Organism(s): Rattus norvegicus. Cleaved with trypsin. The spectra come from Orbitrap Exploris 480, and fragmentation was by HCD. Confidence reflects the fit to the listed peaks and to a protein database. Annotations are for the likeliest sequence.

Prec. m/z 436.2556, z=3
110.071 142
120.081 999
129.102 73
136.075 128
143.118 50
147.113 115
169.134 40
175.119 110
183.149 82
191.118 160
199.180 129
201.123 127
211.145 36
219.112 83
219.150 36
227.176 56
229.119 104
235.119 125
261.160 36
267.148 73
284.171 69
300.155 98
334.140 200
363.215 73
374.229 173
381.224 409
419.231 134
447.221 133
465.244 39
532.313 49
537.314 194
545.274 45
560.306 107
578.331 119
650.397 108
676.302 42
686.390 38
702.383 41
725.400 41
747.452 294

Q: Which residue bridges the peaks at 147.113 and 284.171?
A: That is a gap of 137.058, so it matches histidine (H) (residue mass 137.059).

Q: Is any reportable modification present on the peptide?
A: The answer is no.

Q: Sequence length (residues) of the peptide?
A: Number of residues: 12.

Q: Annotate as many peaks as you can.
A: 147.11 [y1+]; 284.17 [y2+]; 381.22 [y3+]; 191.12 [y3++]; 537.31 [y5+]; 650.40 [y6+]; 747.45 [y7+]; 374.23 [y7++]; 219.11 [b2+]; 334.14 [b3+]; 447.22 [b4+]; 560.31 [b5+]; 129.10 [y1-H2O+]; 267.15 [y2-NH3+]; 363.22 [y3-H2O+]; 419.23 [a4+]; 532.31 [a5+]; 183.15 [LP-CO internal]; 199.18 [IL-CO internal]; 201.12 [DI-CO internal]; 211.15 [LP internal]; 227.18 [IL internal]; 229.12 [DI internal]; 235.12 [PH internal]; 300.16 [ADI internal]; 110.07 [imm. H]; 120.08 [imm. F]

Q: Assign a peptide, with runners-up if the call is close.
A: FADILPLGVPHK
Posterior probability: 99%

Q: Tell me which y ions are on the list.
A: y1, y2, y3, y5, y6 and y7.

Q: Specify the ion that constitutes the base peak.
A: m/z 120.081: imm. F, the immonium ion of phenylalanine.